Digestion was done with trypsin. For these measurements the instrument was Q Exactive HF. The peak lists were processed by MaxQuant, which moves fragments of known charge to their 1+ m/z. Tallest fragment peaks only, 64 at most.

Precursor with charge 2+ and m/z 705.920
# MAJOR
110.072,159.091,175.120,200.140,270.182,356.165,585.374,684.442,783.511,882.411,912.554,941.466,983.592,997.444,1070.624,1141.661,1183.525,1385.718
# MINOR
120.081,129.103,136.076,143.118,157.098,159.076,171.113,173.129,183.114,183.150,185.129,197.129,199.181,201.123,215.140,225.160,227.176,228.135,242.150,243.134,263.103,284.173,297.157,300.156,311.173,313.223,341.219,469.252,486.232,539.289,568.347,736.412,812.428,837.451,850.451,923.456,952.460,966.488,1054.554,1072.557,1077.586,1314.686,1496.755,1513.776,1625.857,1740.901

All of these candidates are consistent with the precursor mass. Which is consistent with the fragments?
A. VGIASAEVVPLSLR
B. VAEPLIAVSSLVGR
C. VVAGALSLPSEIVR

A, VGIASAEVVPLSLR.

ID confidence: confident
Ion assignments: 129.103: a2, 143.118: internal-GI-CO, 157.098: b2, 159.076: internal-AS, 171.113: internal-GI, 173.129: internal-LS-CO, 175.120: y1, 183.114: internal-LS-H2O, 185.129: internal-IA, 197.129: internal-VP, 201.123: internal-LS, 242.150: internal-GIA, 270.182: b3, 300.156: internal-AEV, 313.223: a4, 341.219: b4, 568.347: y5-NH3, 585.374: y5, 684.442: y6, 783.511: y7, 912.554: y8, 983.592: y9, 1070.624: y10, 1141.661: y11